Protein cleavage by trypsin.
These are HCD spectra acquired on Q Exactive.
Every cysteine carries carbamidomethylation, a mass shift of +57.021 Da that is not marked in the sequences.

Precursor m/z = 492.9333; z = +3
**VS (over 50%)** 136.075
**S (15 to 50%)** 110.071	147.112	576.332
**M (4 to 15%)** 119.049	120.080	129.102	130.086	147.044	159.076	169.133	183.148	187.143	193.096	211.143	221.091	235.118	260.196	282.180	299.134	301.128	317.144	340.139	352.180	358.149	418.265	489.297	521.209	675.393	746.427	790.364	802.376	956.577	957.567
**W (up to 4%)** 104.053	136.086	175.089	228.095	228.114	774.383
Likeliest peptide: YGYHPLAVSASAIK
Chance of being right: 98%
PTMs: none
Chemical formula: C69H105N17O19
Theoretical neutral mass: 1475.7773 Da
Precursor mass error: +0.5 ppm
Explained intensity: 77%
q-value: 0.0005
Order not fixed by the main ion series: Y1-G2, Y3-H4, P5-L6, S11-A12
What each peak is: 147.112 -> y1 +K; 260.196 -> y2 +I; 418.265 -> y4 +SA; 489.297 -> y5 +A; 576.332 -> y6 +S; 675.393 -> y7 +V; 746.427 -> y8 +A; 956.577 -> y10 +PL; 221.091 -> b2 +YG; 521.209 -> b4 +YH; 802.376 -> b7 +PLA; 129.102 -> y1-H2O; 130.086 -> y1-NH3; 193.096 -> a2; 774.383 -> a7; 159.076 -> int(SA); 183.148 -> int(PL-CO); 211.143 -> int(PL); 235.118 -> int(HP); 282.180 -> int(PLA); 301.128 -> int(YH); 317.144 -> int(SASA); 358.149 -> int(GYH); 110.071 -> immonium H; 136.075 -> immonium Y